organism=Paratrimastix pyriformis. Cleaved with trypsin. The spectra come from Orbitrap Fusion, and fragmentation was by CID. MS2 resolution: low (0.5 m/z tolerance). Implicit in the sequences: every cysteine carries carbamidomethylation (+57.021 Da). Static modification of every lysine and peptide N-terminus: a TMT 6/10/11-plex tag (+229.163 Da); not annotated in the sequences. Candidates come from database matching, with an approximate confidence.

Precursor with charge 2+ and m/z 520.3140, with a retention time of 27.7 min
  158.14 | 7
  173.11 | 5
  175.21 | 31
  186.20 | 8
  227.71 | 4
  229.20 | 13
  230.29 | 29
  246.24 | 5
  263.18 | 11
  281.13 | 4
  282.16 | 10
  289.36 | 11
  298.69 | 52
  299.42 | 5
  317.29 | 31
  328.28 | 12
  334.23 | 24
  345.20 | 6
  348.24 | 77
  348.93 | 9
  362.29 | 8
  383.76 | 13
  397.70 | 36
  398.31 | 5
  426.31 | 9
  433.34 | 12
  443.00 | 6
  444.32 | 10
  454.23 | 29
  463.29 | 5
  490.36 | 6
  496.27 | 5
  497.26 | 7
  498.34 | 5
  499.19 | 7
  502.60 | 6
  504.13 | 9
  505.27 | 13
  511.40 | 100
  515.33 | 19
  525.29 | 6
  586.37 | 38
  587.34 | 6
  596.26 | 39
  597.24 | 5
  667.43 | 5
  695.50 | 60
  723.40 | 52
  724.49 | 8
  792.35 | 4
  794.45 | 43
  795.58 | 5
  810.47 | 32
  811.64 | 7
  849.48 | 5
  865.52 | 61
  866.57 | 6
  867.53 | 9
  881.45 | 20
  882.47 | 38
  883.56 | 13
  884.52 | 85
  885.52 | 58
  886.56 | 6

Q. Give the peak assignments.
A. 175.21 = y(1) +R, 246.24 = y(2) +A, 345.20 = y(3) +V, 444.32 = y(4) +V, 515.33 = y(5) +A, 586.37 = y(6) +A, 723.40 = y(7) +H, 362.29 = y(7)²⁺, 317.29 = b(1) +S, 454.23 = b(2) +H, 525.29 = b(3) +A, 596.26 = b(4) +A, 298.69 = b(4)²⁺, 695.50 = b(5) +V, 348.24 = b(5)²⁺, 794.45 = b(6) +V, 397.70 = b(6)²⁺, 865.52 = b(7) +A, 433.34 = b(7)²⁺, 158.14 = y(1)-NH3, 229.20 = y(2)-NH3, 328.28 = y(3)-NH3, 426.31 = a(2), 497.26 = a(3), 667.43 = a(5), 511.40 = precursor-H2O²⁺, 587.34 = y(6) iso1, 597.24 = b(4) iso1, 724.49 = y(7) iso1, 795.58 = b(6) iso1, 866.57 = b(7) iso1

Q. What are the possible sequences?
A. SHAAVVAR
Probability correct: 99%